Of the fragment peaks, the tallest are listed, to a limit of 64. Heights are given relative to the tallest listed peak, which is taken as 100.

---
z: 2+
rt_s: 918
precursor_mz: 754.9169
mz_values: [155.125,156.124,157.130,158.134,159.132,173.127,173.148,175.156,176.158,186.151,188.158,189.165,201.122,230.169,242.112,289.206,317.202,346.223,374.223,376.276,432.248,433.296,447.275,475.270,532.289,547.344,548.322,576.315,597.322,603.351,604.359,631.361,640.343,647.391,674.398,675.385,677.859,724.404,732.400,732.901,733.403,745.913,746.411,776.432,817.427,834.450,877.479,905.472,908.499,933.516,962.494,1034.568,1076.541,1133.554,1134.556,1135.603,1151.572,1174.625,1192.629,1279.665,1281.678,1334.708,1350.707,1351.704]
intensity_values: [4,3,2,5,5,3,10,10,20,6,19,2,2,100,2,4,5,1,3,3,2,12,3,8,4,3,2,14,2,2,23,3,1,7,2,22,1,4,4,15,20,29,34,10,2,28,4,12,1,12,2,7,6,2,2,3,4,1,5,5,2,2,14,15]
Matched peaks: y1 376.276; y2 433.296; y3 547.344; y4 604.359; y5 733.403; y6 834.450; y7 933.516; y8 1034.568; y9 1135.603; y10 1192.629; b1 317.202; b2 374.223; b3 475.270; b4 576.315; b5 675.385; b6 776.432; b7 905.472; b8 962.494; b9 1076.541; b10 1133.554; y6-NH3 817.427; y10-H2O 1174.625; a1 289.206; a2 346.223; a3 447.275; a4 548.322; a5 647.391; a7 877.479; precursor-H2O(2+) 745.913; precursor-NH3(2+) 746.411; internal TV-CO 173.127; internal TV 201.122; cleaved tag 230.169; b10 13C 1134.556
Top hit: [TMT6plex]-SGTTVTEGNGK[TMT6plex]
Certainty: 0.99
Calculated mass: 1507.8248 Da; Share of listed intensity explained: 70%; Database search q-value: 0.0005

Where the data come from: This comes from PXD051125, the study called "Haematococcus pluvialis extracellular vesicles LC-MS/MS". Recorded for this sample: organism: Haematococcus pluvialis; material: extracellular vesicles from culture medium; treatment: high light (350 µmol/m2/s) and sodium acetate (45 mM) stress; extract: exosome protein extraction kit, tryptic peptides; method: TMT labelling, HPLC fractionation, LC-MS/MS. The peptides result from digestion with trypsin.